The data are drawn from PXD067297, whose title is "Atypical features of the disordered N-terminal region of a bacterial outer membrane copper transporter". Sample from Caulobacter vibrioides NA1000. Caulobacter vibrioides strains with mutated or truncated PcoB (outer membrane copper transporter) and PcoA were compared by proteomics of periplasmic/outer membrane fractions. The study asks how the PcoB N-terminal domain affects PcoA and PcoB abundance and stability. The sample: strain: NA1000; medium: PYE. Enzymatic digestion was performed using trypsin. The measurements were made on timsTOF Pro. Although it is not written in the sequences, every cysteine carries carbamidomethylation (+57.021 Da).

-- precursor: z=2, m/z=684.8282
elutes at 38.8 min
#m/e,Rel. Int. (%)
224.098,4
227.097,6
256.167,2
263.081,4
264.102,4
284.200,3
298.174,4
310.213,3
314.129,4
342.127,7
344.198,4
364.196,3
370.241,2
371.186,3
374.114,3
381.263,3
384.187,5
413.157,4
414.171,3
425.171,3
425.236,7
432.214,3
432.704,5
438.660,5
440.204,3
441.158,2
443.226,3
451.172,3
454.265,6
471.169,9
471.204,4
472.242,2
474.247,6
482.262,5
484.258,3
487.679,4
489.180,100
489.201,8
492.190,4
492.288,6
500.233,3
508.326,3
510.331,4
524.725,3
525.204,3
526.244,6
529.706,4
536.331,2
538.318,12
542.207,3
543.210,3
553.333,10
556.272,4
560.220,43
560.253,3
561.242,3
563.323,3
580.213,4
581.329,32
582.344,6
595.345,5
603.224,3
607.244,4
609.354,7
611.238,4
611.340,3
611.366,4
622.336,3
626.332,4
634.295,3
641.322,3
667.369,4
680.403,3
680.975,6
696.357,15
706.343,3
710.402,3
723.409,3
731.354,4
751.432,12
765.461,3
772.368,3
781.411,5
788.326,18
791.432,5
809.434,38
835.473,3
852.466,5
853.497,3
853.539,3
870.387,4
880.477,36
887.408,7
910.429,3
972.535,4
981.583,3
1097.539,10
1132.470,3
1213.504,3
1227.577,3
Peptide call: AAEPLVDIAPEDE (confidence 99%)
Calculated monoisotopic mass: 1367.6456 Da
Bond coverage: 6 of 12
Protein match: Membrane fusion protein (MFP) family protein (rsaE, A0A0H3C6E1)
Peak identities: int PLV at 310.213; int PED at 342.127; y3-H2O at 374.114; int PLVD at 425.236; a5 at 454.265; y4-H2O at 471.169; b5 at 482.262; y4 at 489.180; y5-H2O at 542.207; a6 at 553.333; y5 at 560.220; b6-H2O at 563.323; b6 at 581.329; b7 at 696.357; y7 at 788.326; b8-H2O at 791.432; b8 at 809.434; b9 at 880.477; y8 at 887.408; y10 at 1097.539